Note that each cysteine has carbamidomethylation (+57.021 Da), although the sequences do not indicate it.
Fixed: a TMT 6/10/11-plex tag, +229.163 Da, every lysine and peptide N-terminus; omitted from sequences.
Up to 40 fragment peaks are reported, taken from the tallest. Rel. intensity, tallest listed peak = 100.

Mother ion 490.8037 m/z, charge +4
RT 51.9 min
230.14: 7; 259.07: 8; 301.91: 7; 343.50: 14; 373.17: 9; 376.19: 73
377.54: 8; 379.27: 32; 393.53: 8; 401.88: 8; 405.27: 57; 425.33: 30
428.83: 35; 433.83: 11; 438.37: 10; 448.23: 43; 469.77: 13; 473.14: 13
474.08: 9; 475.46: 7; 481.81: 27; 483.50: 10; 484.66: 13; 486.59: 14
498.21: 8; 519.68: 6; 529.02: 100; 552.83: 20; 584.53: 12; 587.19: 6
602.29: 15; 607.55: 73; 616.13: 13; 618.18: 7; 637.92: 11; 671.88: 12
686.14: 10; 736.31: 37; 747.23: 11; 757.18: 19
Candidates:
  VEEVAVKEEIK: firm, 99%
Formula: C80[13C]12H157N16[15N]3O26
Precursor mass error: -0.2 ppm
Cleavages seen: 8 of 10
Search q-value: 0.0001
From protein: Neurofilament medium polypeptide (Nefm, P08553)
Location: 586-596
Organism: Mus musculus
Precursor neutral mass: 1959.186 Da
Order not shown by the fragments: V1-E3
Fragment annotation:
230.14: 7 (?); 259.07: 8 (?); 301.91: 7 (?); 343.50: 14 (?); 373.17: 9 (?); 376.19: 73 (y1)
377.54: 8 (?); 379.27: 32 (b5(2+)); 393.53: 8 (?); 401.88: 8 (y6(3+)); 405.27: 57 (?); 425.33: 30 (?)
428.83: 35 (b6(2+)); 433.83: 11 (?); 438.37: 10 (?); 448.23: 43 (?); 469.77: 13 (?); 473.14: 13 (?)
474.08: 9 (?); 475.46: 7 (?); 481.81: 27 (?); 483.50: 10 (?); 484.66: 13 (?); 486.59: 14 (?)
498.21: 8 (?); 519.68: 6 (?); 529.02: 100 (?); 552.83: 20 (y5(2+)); 584.53: 12 (?); 587.19: 6 (b3)
602.29: 15 (y6(2+)); 607.55: 73 (b7(2+)); 616.13: 13 (?); 618.18: 7 (y3); 637.92: 11 (y7(2+)); 671.88: 12 (b8(2+))
686.14: 10 (b4); 736.31: 37 (b9(2+)); 747.23: 11 (y4); 757.18: 19 (b5)

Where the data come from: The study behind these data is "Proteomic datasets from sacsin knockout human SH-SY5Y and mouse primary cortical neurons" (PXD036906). Species of origin: Mus musculus. The digest was prepared with trypsin. Fragmentation | CID. Low-resolution MS/MS; allow 0.5 m/z on fragment masses.